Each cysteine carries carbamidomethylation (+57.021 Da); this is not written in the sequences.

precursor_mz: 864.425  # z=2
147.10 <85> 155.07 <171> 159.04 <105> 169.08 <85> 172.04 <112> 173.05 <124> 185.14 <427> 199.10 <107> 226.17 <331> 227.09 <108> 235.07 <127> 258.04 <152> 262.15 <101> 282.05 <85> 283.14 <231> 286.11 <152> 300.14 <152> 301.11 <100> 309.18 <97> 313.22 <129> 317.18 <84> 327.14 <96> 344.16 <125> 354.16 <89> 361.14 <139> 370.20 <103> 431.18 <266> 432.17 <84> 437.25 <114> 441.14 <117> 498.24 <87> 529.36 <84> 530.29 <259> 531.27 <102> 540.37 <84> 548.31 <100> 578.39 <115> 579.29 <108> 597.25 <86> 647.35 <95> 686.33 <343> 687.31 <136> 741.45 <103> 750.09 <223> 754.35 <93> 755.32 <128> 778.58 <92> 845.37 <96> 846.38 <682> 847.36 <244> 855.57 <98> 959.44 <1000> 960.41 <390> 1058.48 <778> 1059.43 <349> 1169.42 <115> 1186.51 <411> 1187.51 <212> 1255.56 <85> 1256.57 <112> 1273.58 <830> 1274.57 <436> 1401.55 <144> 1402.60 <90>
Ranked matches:
- TAGPQSQVLCGVVMDR[Label:13C(6)15N(4)], very high
Formula: C64[13C]6H120N18[15N]4O24S2; Calculated mass: 1726.8370 Da; Matched intensity: 70%; Protein match: Alpha-adducin (ADD1, P35611); Position in protein: 516-531; Neutral mass: 1726.835 Da; Order taken from the database: T1-A2, G11-V12
Peak annotations:
147.10 <85>(unassigned) 155.07 <171>(b2-H2O) 159.04 <105>(unassigned) 169.08 <85>(unassigned) 172.04 <112>(unassigned) 173.05 <124>(b2) 185.14 <427>(y1) 199.10 <107>(unassigned) 226.17 <331>(unassigned) 227.09 <108>(unassigned) 235.07 <127>(unassigned) 258.04 <152>(unassigned) 262.15 <101>(unassigned) 282.05 <85>(unassigned) 283.14 <231>(y2-NH3) 286.11 <152>(unassigned) 300.14 <152>(y2) 301.11 <100>(unassigned) 309.18 <97>(b4-H2O) 313.22 <129>(unassigned) 317.18 <84>(unassigned) 327.14 <96>(b4) 344.16 <125>(unassigned) 354.16 <89>(unassigned) 361.14 <139>(unassigned) 370.20 <103>(unassigned) 431.18 <266>(y3) 432.17 <84>(y3 iso1) 437.25 <114>(b5-H2O) 441.14 <117>(unassigned) 498.24 <87>(unassigned) 529.36 <84>(unassigned) 530.29 <259>(y4) 531.27 <102>(y4 iso1) 540.37 <84>(unassigned) 548.31 <100>(unassigned) 578.39 <115>(unassigned) 579.29 <108>(unassigned) 597.25 <86>(unassigned) 647.35 <95>(unassigned) 686.33 <343>(y6) 687.31 <136>(y6 iso1) 741.45 <103>(unassigned) 750.09 <223>(y13^2+) 754.35 <93>(unassigned) 755.32 <128>(unassigned) 778.58 <92>(y14^2+) 845.37 <96>(unassigned) 846.38 <682>(y7) 847.36 <244>(y7 iso1) 855.57 <98>(p-H2O^2+) 959.44 <1000>(y8) 960.41 <390>(y8 iso1) 1058.48 <778>(y9) 1059.43 <349>(y9 iso1) 1169.42 <115>(unassigned) 1186.51 <411>(y10) 1187.51 <212>(y10 iso1) 1255.56 <85>(y11-H2O) 1256.57 <112>(y11-NH3) 1273.58 <830>(y11) 1274.57 <436>(y11 iso1) 1401.55 <144>(y12) 1402.60 <90>(y12 iso1)

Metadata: Organism of origin: Homo sapiens. Data acquired on Orbitrap Fusion. Fragments were measured at unit resolution, so match them within 0.5 m/z.